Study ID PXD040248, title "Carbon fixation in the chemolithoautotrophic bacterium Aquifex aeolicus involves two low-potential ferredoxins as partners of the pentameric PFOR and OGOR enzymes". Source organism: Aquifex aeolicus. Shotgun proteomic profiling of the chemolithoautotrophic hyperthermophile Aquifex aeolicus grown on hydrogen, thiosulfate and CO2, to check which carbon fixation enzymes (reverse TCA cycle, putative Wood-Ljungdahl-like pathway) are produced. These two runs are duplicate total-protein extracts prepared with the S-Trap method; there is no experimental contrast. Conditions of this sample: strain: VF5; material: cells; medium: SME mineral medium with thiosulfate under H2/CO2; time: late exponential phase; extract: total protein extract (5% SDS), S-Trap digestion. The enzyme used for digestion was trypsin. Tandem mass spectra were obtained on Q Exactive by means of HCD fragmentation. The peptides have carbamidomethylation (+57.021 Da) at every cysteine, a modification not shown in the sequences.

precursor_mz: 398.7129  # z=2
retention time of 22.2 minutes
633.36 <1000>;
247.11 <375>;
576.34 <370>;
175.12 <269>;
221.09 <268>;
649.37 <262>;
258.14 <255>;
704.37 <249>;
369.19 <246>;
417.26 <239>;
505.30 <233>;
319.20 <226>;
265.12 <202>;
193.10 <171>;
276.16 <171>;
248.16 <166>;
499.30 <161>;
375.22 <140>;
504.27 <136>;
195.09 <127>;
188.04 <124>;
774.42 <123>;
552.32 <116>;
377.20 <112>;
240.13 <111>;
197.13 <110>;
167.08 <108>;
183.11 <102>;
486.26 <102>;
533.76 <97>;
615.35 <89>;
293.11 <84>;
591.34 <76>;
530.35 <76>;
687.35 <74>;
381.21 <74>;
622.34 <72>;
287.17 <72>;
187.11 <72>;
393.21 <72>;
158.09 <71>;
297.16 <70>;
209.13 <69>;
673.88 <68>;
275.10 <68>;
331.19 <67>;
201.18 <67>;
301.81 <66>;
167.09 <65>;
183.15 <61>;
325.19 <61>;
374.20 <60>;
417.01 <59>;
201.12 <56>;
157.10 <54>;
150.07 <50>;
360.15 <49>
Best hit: YGASVATK (near certain)
Modifications: none
Monoisotopic mass: 795.4127 Da
Share of listed intensity explained: 36%
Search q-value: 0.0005
Protein: Probable DNA double-strand break repair Rad50 ATPase (rad50, O67124)
Organism: Aquifex aeolicus
Ions assigned:
| m/z | ion |
|---|---|
| 193.10 | a2 |
| 201.12 | y4-NH3^2+ |
| 221.09 | b2 |
| 240.13 | ASV-H2O internal |
| 248.16 | y2 |
| 258.14 | ASV internal |
| 319.20 | y3 |
| 505.30 | y5 |
| 576.34 | y6 |
| 615.35 | y7-H2O |
| 633.36 | y7 |